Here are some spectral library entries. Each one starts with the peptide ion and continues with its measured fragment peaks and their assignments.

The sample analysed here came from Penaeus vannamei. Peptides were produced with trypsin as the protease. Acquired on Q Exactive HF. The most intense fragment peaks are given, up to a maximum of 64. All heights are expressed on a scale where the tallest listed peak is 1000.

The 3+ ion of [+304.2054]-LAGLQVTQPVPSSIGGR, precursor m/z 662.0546
mz 101.071 intensity 259 = imm(Q)
mz 110.072 intensity 179
mz 136.076 intensity 377
mz 139.086 intensity 115
mz 141.093 intensity 99
mz 143.101 intensity 72
mz 145.099 intensity 152
mz 147.110 intensity 122
mz 149.116 intensity 84
mz 157.097 intensity 80
mz 159.092 intensity 139
mz 169.133 intensity 156
mz 175.120 intensity 125 = y1
mz 183.113 intensity 109
mz 183.150 intensity 95
mz 184.096 intensity 120
mz 189.124 intensity 106
mz 197.129 intensity 74
mz 201.123 intensity 68
mz 201.182 intensity 184
mz 203.183 intensity 119
mz 205.190 intensity 85
mz 211.145 intensity 69
mz 213.088 intensity 89
mz 219.192 intensity 198
mz 221.194 intensity 119
mz 223.200 intensity 94
mz 228.134 intensity 71 = int(IGG)
mz 230.114 intensity 102
mz 242.150 intensity 136 = int(AGL)
mz 253.079 intensity 1000
mz 255.085 intensity 119
mz 259.093 intensity 83
mz 305.208 intensity 205
mz 316.167 intensity 86
mz 323.218 intensity 81
mz 330.222 intensity 145
mz 337.184 intensity 147 = y7^2+
mz 397.699 intensity 139
mz 418.293 intensity 551 = b1
mz 419.246 intensity 350
mz 451.315 intensity 327
mz 454.241 intensity 68
mz 489.337 intensity 163 = b2
mz 494.310 intensity 80
mz 546.354 intensity 462 = b3
mz 549.336 intensity 73
mz 631.329 intensity 233
mz 642.367 intensity 71
mz 659.438 intensity 309 = b4
mz 664.359 intensity 158
mz 673.363 intensity 705 = y7
mz 691.907 intensity 70
mz 772.431 intensity 70 = y8
mz 787.497 intensity 562 = b5
mz 794.394 intensity 360
mz 824.415 intensity 68
mz 869.484 intensity 898 = y9
mz 886.565 intensity 106 = b6
mz 907.469 intensity 169
mz 969.605 intensity 76 = b7-18
mz 1035.537 intensity 240
mz 1071.546 intensity 252
mz 1098.600 intensity 81 = y11
Confidence in the match: 0.99

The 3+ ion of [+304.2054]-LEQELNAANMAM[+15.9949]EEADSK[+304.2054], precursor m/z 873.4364
mz 110.071 intensity 139
mz 136.075 intensity 108
mz 139.086 intensity 109
mz 141.093 intensity 259
mz 143.101 intensity 105
mz 145.099 intensity 124
mz 147.110 intensity 271
mz 149.116 intensity 116
mz 157.097 intensity 105
mz 159.091 intensity 91
mz 159.103 intensity 86
mz 163.111 intensity 82
mz 175.119 intensity 166
mz 186.087 intensity 63
mz 201.182 intensity 258
mz 203.183 intensity 227
mz 205.190 intensity 140
mz 219.192 intensity 238
mz 221.194 intensity 238
mz 223.200 intensity 105
mz 253.078 intensity 141
mz 305.207 intensity 261
mz 323.217 intensity 138
mz 348.248 intensity 70
mz 362.226 intensity 58
mz 375.242 intensity 100
mz 376.243 intensity 1000
mz 418.292 intensity 239 = b1
mz 451.315 intensity 286 = y1
mz 461.333 intensity 107
mz 488.327 intensity 77
mz 489.327 intensity 520
mz 516.290 intensity 68
mz 538.348 intensity 221 = y2
mz 546.349 intensity 313
mz 547.338 intensity 101 = b2
mz 551.805 intensity 301
mz 562.350 intensity 59
mz 604.355 intensity 182
mz 653.377 intensity 126 = y3
mz 665.427 intensity 122
mz 675.386 intensity 81 = b3
mz 692.455 intensity 62
mz 693.419 intensity 282
mz 709.867 intensity 133
mz 710.379 intensity 102
mz 711.434 intensity 72
mz 717.438 intensity 102
mz 724.414 intensity 128 = y4
mz 791.456 intensity 81
mz 804.439 intensity 140 = b4
mz 840.442 intensity 162
mz 840.937 intensity 208
mz 853.458 intensity 86 = y5
mz 863.912 intensity 64
mz 864.418 intensity 75
mz 864.911 intensity 133
mz 917.529 intensity 87 = b5
mz 970.457 intensity 72
mz 982.503 intensity 72 = y6
mz 1031.564 intensity 107 = b6
mz 1102.605 intensity 91 = b7
mz 1173.633 intensity 76 = b8
mz 1287.680 intensity 79 = b9
Confidence in the match: 0.90
Could also be: [+304.2054]-LEQELNAANM[+15.9949]AMEEADSK[+304.2054] 0.10

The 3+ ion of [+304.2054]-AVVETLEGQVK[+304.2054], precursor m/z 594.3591
mz 101.071 intensity 85 = imm(Q)
mz 102.055 intensity 182 = imm(E)
mz 110.071 intensity 213
mz 130.065 intensity 63
mz 136.076 intensity 189
mz 139.086 intensity 63
mz 141.093 intensity 83
mz 143.099 intensity 147
mz 145.099 intensity 200
mz 145.110 intensity 63
mz 147.109 intensity 91
mz 153.107 intensity 62
mz 157.097 intensity 61
mz 158.081 intensity 92
mz 159.091 intensity 71
mz 160.088 intensity 96
mz 163.111 intensity 101
mz 169.061 intensity 63
mz 175.120 intensity 107
mz 186.087 intensity 133
mz 187.144 intensity 114
mz 201.124 intensity 61
mz 201.182 intensity 393
mz 203.183 intensity 110
mz 205.190 intensity 70
mz 213.085 intensity 84
mz 215.141 intensity 77
mz 219.193 intensity 465
mz 221.194 intensity 119
mz 223.200 intensity 65
mz 229.118 intensity 77
mz 243.134 intensity 76
mz 253.079 intensity 219
mz 259.093 intensity 156
mz 285.009 intensity 72
mz 297.119 intensity 82
mz 305.209 intensity 226 = intact tag
mz 312.154 intensity 81
mz 355.069 intensity 127
mz 356.070 intensity 145
mz 357.068 intensity 64
mz 376.246 intensity 227 = b1
mz 392.241 intensity 65
mz 393.737 intensity 149
mz 402.742 intensity 77
mz 404.275 intensity 62
mz 418.294 intensity 75
mz 451.315 intensity 1000 = y1
mz 475.315 intensity 425 = b2
mz 522.353 intensity 155
mz 550.384 intensity 309 = y2
mz 574.384 intensity 277 = b3
mz 661.388 intensity 90
mz 662.383 intensity 63
mz 683.360 intensity 60
mz 703.427 intensity 267 = b4
mz 735.465 intensity 183 = y4
mz 786.463 intensity 259 = b5-18
mz 804.476 intensity 233 = b5
mz 812.406 intensity 78
mz 864.512 intensity 98 = y5
mz 883.444 intensity 68
mz 917.561 intensity 69 = b6
mz 1145.534 intensity 62
Confidence in the match: 0.99

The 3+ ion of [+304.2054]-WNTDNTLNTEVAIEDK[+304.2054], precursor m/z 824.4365
mz 102.055 intensity 63 = imm(E)
mz 110.071 intensity 50
mz 136.075 intensity 76
mz 141.093 intensity 239
mz 143.098 intensity 100
mz 145.099 intensity 203
mz 147.110 intensity 248
mz 157.133 intensity 88
mz 159.103 intensity 59
mz 163.111 intensity 79
mz 198.087 intensity 181
mz 201.182 intensity 383
mz 203.183 intensity 156
mz 213.086 intensity 65
mz 216.098 intensity 270
mz 219.191 intensity 395
mz 221.194 intensity 204
mz 223.200 intensity 58
mz 231.098 intensity 124
mz 305.209 intensity 253 = intact tag
mz 311.169 intensity 58 = int(NTL-18)
mz 323.216 intensity 80
mz 327.129 intensity 125 = int(NTE-18)
mz 329.179 intensity 52 = int(NTL)
mz 330.161 intensity 57
mz 345.139 intensity 64 = int(NTE)
mz 418.291 intensity 52
mz 420.233 intensity 1000
mz 451.315 intensity 599 = y1
mz 491.289 intensity 224 = b1
mz 507.265 intensity 185
mz 509.746 intensity 236
mz 518.752 intensity 295
mz 553.284 intensity 60
mz 566.350 intensity 371
mz 566.788 intensity 51
mz 567.344 intensity 61
mz 605.334 intensity 126 = b2
mz 623.307 intensity 51
mz 623.804 intensity 54
mz 661.320 intensity 61
mz 665.328 intensity 101
mz 665.822 intensity 54
mz 673.835 intensity 365
mz 677.370 intensity 104 = y3-18
mz 682.841 intensity 231
mz 693.343 intensity 86
mz 694.368 intensity 51
mz 695.384 intensity 529 = y3
mz 706.382 intensity 74 = b3
mz 738.357 intensity 125
mz 738.853 intensity 170
mz 806.430 intensity 107
mz 808.470 intensity 387 = y4
mz 821.406 intensity 141 = b4
mz 879.506 intensity 403 = y5
mz 935.448 intensity 202 = b5
mz 978.574 intensity 158 = y6
mz 1018.488 intensity 179 = b6-18
mz 1036.496 intensity 342 = b6
mz 1131.585 intensity 76
mz 1132.563 intensity 56 = b7-17
mz 1149.579 intensity 354 = b7
mz 1263.632 intensity 136 = b8
Confidence in the match: 0.99